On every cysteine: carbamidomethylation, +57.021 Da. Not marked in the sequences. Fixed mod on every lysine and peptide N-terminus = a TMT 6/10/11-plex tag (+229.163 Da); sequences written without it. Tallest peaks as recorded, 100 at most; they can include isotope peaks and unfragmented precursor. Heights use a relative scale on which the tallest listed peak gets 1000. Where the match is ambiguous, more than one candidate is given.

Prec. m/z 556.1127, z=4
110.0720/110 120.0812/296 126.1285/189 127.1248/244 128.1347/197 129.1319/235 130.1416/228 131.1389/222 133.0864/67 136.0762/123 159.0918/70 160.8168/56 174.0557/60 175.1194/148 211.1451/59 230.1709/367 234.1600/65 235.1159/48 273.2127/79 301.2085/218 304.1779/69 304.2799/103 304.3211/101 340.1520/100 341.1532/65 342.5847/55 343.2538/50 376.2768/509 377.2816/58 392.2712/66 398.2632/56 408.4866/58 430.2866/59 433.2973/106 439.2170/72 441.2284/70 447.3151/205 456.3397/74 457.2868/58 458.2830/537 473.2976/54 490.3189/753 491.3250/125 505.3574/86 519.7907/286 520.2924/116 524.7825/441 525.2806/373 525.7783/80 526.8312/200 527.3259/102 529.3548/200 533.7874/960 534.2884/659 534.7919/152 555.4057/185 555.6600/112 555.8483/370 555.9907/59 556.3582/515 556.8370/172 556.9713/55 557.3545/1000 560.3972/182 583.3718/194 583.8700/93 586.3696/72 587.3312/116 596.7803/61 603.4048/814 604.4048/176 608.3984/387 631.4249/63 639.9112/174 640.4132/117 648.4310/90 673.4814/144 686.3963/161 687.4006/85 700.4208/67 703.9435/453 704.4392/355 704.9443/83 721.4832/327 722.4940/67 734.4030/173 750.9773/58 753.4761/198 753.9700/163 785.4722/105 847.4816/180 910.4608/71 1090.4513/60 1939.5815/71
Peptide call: APPILPPHLLQVILNK
Confidence in the match: 0.99
PTMs: only the fixed ones | Calculated mass: 2220.4128 Da | Mass error: +4.0 ppm | Explained intensity: 42% | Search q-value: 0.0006 | From protein: 5'-AMP-activated protein kinase subunit beta-1 (Prkab1, P80386) | Measured neutral mass: 2220.422 Da | Residues whose order the peaks leave open: P3-I4, P6-H8
Peak assignments: y1 +K at 376.2768, y2 +N at 490.3189, y3 +L at 603.4048, y11^2 at 750.9773, b1 +A at 301.2085, b2 +P at 398.2632, b4 +PI at 608.3984, b5 +L at 721.4832, b8^2 +PPH at 526.8312, b9^2 +L at 583.3718, b10^2 +L at 639.9112, b11^2 +Q at 703.9435, b12^2 +V at 753.4761, y2-17 at 473.2976, a1 at 273.2127, int PI at 211.1451, int PPHLLQ at 686.3963, H immonium at 110.0720, whole tag at 230.1709, reporter ion at 126.1285, reporter ion at 127.1248, reporter ion at 128.1347, reporter ion at 129.1319, reporter ion at 130.1416, reporter ion at 131.1389, y1 M+1 at 377.2816, y2 M+1 at 491.3250, b9^2 M+1 at 583.8700, y3 M+1 at 604.4048, b10^2 M+1 at 640.4132, int PPHLLQ M+1 at 687.4006, b11^2 M+1 at 704.4392, b11^2 M+2 at 704.9443

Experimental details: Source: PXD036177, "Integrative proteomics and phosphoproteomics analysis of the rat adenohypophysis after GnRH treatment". Material from Rattus norvegicus was analysed. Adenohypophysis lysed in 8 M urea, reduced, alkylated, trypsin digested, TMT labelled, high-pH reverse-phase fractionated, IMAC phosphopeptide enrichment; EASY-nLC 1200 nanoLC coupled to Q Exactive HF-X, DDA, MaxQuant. Digestion of the proteins employed trypsin. These are HCD spectra.